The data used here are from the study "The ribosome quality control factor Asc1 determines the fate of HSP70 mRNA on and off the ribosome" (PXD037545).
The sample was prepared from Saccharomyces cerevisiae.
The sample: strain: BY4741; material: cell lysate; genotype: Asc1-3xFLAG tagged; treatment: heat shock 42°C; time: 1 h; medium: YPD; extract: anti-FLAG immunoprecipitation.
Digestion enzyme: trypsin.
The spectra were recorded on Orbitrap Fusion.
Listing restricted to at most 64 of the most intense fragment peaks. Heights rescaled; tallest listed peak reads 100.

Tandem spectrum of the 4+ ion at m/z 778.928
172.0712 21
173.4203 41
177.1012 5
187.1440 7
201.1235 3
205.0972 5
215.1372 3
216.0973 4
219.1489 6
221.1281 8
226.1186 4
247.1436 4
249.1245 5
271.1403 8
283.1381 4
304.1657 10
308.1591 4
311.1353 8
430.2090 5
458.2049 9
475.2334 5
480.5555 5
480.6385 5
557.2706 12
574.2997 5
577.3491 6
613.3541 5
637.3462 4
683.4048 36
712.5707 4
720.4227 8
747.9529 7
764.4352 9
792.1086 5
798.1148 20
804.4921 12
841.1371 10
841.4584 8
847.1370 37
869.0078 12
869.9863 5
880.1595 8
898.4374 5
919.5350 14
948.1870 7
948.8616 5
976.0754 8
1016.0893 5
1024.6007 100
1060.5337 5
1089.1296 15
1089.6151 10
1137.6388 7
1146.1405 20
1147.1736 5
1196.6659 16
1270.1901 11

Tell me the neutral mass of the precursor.
Neutral mass: 3111.683 Da; formula: (m/z − 1.00728) × 4.

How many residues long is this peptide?
Peptide length = 29 residues.

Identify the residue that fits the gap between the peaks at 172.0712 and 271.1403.
It works out to 99.0691, which fits valine (V) (residue mass 99.0684).

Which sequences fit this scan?
GNVGFVFTNEPLTEIKNVIVSNRVAAPAR
Posterior probability: 98%

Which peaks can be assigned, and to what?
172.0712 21 b2
173.4203 41 ?
177.1012 5 internal GF-28
187.1440 7 internal LT-28
201.1235 3 ?
205.0972 5 internal GF
215.1372 3 internal LT
216.0973 4 internal TN
219.1489 6 internal FV-28
221.1281 8 internal FT-28
226.1186 4 ?
247.1436 4 internal FV
249.1245 5 internal FT
271.1403 8 b3
283.1381 4 ?
304.1657 10 internal VGF
308.1591 4 ?
311.1353 8 b4-17
430.2090 5 ?
458.2049 9 b5-17
475.2334 5 b5
480.5555 5 ?
480.6385 5 ?
557.2706 12 b6-17
574.2997 5 b6
577.3491 6 y11(2+)
613.3541 5 y17(3+)
637.3462 4 ?
683.4048 36 y19(3+)
712.5707 4 ?
720.4227 8 ?
747.9529 7 y14(2+)
764.4352 9 y21(3+)
792.1086 5 ?
798.1148 20 y22(3+)
804.4921 12 y15(2+)
841.1371 10 ?
841.4584 8 ?
847.1370 37 y23(3+)
869.0078 12 y16(2+)
869.9863 5 ?
880.1595 8 y24(3+)
898.4374 5 ?
919.5350 14 y17(2+)
948.1870 7 y26(3+)
948.8616 5 ?
976.0754 8 y18(2+)
1016.0893 5 y19-17(2+)
1024.6007 100 y19(2+)
1060.5337 5 ?
1089.1296 15 y20(2+)
1089.6151 10 ?
1137.6388 7 y21-17(2+)
1146.1405 20 y21(2+)
1147.1736 5 ?
1196.6659 16 y22(2+)
1270.1901 11 y23(2+)